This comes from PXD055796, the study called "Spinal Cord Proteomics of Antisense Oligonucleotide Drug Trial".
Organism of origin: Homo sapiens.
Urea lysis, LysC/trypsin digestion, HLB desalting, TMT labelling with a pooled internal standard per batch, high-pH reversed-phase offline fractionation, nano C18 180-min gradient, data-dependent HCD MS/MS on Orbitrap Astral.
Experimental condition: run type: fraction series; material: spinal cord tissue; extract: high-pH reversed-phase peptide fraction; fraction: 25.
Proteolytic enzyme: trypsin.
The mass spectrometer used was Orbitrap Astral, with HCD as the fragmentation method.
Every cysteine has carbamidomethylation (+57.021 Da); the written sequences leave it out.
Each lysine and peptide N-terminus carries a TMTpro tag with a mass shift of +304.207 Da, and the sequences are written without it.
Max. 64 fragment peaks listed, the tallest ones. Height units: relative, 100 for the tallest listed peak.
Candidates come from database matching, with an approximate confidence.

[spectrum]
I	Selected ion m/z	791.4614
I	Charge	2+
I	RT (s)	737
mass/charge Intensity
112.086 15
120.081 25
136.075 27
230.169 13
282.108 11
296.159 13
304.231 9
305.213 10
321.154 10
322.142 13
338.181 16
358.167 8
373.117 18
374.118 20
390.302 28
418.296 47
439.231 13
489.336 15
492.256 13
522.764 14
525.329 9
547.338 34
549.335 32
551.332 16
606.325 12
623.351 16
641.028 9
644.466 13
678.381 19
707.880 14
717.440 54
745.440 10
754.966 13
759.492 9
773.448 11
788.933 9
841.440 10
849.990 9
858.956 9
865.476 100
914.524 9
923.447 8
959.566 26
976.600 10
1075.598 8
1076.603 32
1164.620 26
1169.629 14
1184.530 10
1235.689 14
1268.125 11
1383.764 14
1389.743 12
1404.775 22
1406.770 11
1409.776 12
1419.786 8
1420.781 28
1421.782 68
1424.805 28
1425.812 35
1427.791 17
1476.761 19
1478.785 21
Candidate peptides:
* LALDIEIATYR (80%)
* LALDLEIATYR (20%)
Neutral mass: 1580.908 Da
Marked peaks for the leading candidate: 338.181 is y(2), 439.231 is y(3), 623.351 is y(5), 865.476 is y(7), 1164.620 is y(10), 418.296 is b(1), 489.336 is b(2), 717.440 is b(4), 959.566 is b(6), 321.154 is y(2)-NH3, 492.256 is y(4)-H2O, 606.325 is y(5)-NH3, 1075.598 is y(9)-H2O, 390.302 is a(1), 112.086 is immonium R-NH3, 136.075 is immonium Y, 305.213 is cleaved tag